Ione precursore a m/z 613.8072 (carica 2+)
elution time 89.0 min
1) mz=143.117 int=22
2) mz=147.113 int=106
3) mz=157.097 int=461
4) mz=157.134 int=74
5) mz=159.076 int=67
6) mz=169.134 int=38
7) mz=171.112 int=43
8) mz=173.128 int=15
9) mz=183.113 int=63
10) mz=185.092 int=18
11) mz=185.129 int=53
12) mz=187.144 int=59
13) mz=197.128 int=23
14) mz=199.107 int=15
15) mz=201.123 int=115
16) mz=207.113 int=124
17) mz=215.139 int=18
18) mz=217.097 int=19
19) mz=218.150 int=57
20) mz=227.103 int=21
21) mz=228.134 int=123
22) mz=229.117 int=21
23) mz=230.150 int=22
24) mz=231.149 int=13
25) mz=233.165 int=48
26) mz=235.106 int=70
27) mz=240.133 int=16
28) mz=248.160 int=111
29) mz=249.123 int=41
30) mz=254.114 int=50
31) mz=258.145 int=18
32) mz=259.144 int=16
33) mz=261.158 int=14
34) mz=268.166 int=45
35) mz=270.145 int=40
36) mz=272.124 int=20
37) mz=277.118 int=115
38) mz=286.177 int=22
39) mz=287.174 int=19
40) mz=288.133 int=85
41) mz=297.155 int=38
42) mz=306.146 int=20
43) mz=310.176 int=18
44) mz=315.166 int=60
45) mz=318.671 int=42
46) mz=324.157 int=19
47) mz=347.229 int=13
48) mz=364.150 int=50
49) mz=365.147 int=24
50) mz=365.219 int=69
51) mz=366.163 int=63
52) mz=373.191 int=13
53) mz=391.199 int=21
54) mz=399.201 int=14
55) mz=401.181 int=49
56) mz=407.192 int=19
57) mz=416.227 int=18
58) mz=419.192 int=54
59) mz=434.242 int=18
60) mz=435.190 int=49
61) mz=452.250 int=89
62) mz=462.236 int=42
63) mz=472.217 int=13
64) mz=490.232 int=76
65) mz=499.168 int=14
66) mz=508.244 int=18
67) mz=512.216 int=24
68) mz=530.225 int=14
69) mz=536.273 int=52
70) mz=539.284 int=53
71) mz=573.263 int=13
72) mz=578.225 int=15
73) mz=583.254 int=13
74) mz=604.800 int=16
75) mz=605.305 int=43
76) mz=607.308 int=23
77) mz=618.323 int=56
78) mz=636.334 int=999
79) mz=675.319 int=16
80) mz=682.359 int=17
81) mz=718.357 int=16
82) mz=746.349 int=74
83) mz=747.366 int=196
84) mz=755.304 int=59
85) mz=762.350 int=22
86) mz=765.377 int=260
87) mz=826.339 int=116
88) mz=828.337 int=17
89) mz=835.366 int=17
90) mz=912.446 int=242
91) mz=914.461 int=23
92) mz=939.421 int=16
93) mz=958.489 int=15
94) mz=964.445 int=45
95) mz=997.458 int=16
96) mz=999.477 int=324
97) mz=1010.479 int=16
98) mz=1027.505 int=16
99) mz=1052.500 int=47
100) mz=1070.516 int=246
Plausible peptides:
* GVASFEPSSFAK | high, 99%
Theoretical neutral mass: 1225.5979 Da | Precursor mass error: +1.6 ppm | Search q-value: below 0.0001 | Protein's organism: Bdellovibrio bacteriovorus
Identified fragments:
147.113  y1 +K
218.150  y2 +A
365.219  y3 +F
452.250  y4 +S
539.284  y5 +S
636.334  y6 +P
318.671  y6^2
765.377  y7 +E
912.446  y8 +F
999.477  y9 +S
1070.516  y10 +A
157.097  b2 +GV
228.134  b3 +A
315.166  b4 +S
462.236  b5 +F
201.123  y2-NH3
434.242  y4-H2O
618.323  y6-H2O
747.366  y7-H2O
1052.500  y10-H2O
297.155  b4-H2O
573.263  b6-H2O
287.174  a4
604.800  parent-H2O^2
143.117  int(VA-CO)
159.076  int(AS)
171.112  int(VA)
185.092  int(PS)
199.107  int(EP-CO)
207.113  int(SF-CO)
217.097  int(SF-H2O)
227.103  int(EP)
235.106  int(SF)
240.133  int(VAS-H2O)
249.123  int(FE-CO)
254.114  int(PSS-H2O)
258.145  int(VAS)
272.124  int(PSS)
277.118  int(FE)
288.133  int(ASF-H2O)
306.146  int(ASF)
364.150  int(SFE)
419.192  int(PSSF)
435.190  int(ASFE)
490.232  int(PSSFA)

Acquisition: Recorded for this sample: organism: Bdellovibrio bacteriovorus; material: cells; extract: whole cell extract; method: Q Exactive, HCD, 120 min gradient. The protein sample was treated with trypsin for digestion. Dissociation method: HCD.